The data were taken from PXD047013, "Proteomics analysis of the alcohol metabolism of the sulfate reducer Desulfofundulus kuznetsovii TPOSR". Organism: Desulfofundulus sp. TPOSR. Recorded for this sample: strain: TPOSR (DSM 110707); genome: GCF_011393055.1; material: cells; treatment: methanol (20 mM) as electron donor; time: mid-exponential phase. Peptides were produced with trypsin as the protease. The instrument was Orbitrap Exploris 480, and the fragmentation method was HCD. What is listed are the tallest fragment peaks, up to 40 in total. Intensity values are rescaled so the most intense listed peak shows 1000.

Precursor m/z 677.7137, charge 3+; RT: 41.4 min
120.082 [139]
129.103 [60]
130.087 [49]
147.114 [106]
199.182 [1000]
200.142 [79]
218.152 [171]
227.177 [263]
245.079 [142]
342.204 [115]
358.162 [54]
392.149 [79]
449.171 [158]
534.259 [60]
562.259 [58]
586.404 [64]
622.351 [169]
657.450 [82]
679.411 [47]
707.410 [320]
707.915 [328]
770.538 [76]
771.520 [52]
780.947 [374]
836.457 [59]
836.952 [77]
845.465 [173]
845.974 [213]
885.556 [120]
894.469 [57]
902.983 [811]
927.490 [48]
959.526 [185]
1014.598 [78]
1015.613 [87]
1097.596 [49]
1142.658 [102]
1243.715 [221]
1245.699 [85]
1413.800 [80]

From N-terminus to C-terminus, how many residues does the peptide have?
Its length is 18 residues.

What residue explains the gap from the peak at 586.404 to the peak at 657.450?
A gap of 71.046 fits alanine (A), residue mass 71.037.

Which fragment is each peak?
F immonium (120.082) | y_1-H2O+ (129.103) | y_1-NH3+ (130.087) | y_1+ (147.114) | a_2+ (199.182) | y_2-H2O+ (200.142) | y_2+ (218.152) | b_2+ (227.177) | internal-DE (245.079) | b_3+ (342.204) | internal-IDE (358.162) | internal-DEF (392.149) | internal-DEFG (449.171) | y_5+ (586.404) | y_11++ (622.351) | y_6+ (657.450) | y_13++ (707.410) | y_13++ isotope (707.915) | y_7+ (770.538) | y_14++ (780.947) | y_15-H2O++ (836.457) | y_15-NH3++ (836.952) | y_15++ (845.465) | y_15++ isotope (845.974) | y_8+ (885.556) | y_16-NH3++ (894.469) | y_16++ (902.983) | y_17++ (959.526) | y_9+ (1014.598) | y_10+ (1142.658) | y_11+ (1243.715) | y_13+ (1413.800)

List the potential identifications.
LIDEFGLTQEDIARLVAK (99%)